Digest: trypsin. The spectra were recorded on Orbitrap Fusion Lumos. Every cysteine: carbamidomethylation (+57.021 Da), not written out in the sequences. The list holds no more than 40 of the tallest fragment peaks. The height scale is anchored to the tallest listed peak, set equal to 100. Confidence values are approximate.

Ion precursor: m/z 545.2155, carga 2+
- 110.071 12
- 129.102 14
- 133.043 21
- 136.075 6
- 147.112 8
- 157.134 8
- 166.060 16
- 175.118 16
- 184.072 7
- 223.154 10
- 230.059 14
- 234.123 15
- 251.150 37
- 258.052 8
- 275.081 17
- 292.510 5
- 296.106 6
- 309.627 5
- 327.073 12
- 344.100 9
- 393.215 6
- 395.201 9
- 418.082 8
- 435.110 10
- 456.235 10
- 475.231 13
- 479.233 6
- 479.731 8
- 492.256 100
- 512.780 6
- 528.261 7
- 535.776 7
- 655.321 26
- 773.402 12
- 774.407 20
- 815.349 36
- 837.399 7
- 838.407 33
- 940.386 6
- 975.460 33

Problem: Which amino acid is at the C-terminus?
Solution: Arginine, symbol R.

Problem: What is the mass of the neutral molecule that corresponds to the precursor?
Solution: From (m/z − 1.00728) × 2 we get 1088.416 Da.

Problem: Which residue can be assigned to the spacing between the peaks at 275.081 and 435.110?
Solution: Subtraction gives 160.029, which matches the residue mass of cysteine (C) with carbamidomethylation (160.031).

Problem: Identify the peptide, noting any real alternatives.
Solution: CNCYPGYR
Confidence: 99%

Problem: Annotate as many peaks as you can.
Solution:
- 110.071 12 unknown
- 129.102 14 unknown
- 133.043 21 a1
- 136.075 6 immonium Y
- 147.112 8 unknown
- 157.134 8 unknown
- 166.060 16 unknown
- 175.118 16 y1
- 184.072 7 unknown
- 223.154 10 unknown
- 230.059 14 unknown
- 234.123 15 unknown
- 251.150 37 unknown
- 258.052 8 b2-NH3
- 275.081 17 b2
- 292.510 5 unknown
- 296.106 6 unknown
- 309.627 5 unknown
- 327.073 12 unknown
- 344.100 9 unknown
- 393.215 6 unknown
- 395.201 9 y3
- 418.082 8 b3-NH3
- 435.110 10 b3
- 456.235 10 unknown
- 475.231 13 y4-NH3
- 479.233 6 unknown
- 479.731 8 unknown
- 492.256 100 y4
- 512.780 6 unknown
- 528.261 7 unknown
- 535.776 7 unknown
- 655.321 26 y5
- 773.402 12 unknown
- 774.407 20 unknown
- 815.349 36 y6
- 837.399 7 unknown
- 838.407 33 unknown
- 940.386 6 unknown
- 975.460 33 unknown

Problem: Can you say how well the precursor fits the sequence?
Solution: The calculated m/z is 545.2157, so the error is -0.3 ppm.

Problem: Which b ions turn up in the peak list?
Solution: b2 and b3.

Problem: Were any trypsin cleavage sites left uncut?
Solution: None were missed.

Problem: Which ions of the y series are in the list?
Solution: y1, y3, y4, y5 and y6.